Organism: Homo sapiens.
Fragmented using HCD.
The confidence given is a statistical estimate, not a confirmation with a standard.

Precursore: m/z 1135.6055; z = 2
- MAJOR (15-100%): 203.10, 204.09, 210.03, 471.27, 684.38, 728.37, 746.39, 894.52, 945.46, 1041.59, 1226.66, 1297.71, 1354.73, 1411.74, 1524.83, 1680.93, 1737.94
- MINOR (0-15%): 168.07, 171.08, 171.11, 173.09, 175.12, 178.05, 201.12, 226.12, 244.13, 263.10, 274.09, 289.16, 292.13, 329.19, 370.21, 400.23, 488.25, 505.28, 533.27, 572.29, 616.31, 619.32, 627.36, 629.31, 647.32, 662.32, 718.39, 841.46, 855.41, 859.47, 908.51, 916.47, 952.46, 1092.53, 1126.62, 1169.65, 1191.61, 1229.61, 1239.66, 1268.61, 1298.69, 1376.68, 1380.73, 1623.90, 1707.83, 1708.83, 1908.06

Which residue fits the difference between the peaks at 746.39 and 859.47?
Spacing 113.08 -> leucine or isoleucine (L/I), residue mass 113.08.

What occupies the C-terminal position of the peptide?
Glycine (G).

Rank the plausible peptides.
* YGAAGLGGVLGGAGQFPLGGVAARPG [99%]

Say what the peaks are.
y16 = 1411.74; y10 = 894.52; y17 = 1524.83; y20 = 1737.94; y13 = 1226.66; y15 = 1354.73; y11 = 1041.59; y19 = 1680.93; y8 = 684.38; b9-H2O = 728.37; b9 = 746.39; y14 = 1297.71; y5 = 471.27; a6 = 505.28; y18 = 1623.90; a9 = 718.39; y4 = 400.23; b3 = 292.13; y22 = 1908.06; b10 = 859.47; b7-H2O = 572.29; b10-H2O = 841.46; y3 = 329.19; b6 = 533.27; a8 = 619.32; y12 = 1169.65; b16 = 1376.68; y7 = 627.36; b8-H2O = 629.31; b15 = 1229.61; internal GL = 171.11; b8 = 647.32; y2 = 173.09

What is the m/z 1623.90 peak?
m/z 1623.90 is identified as y18, representing the last 18 residues (VLGGAGQFPLGGVAARPG), charge 1+.

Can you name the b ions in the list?
b3, b6, b8, b9, b10, b15 and b16.

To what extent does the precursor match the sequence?
The deviation from the calculated m/z of 1135.6057 is -0.1 ppm.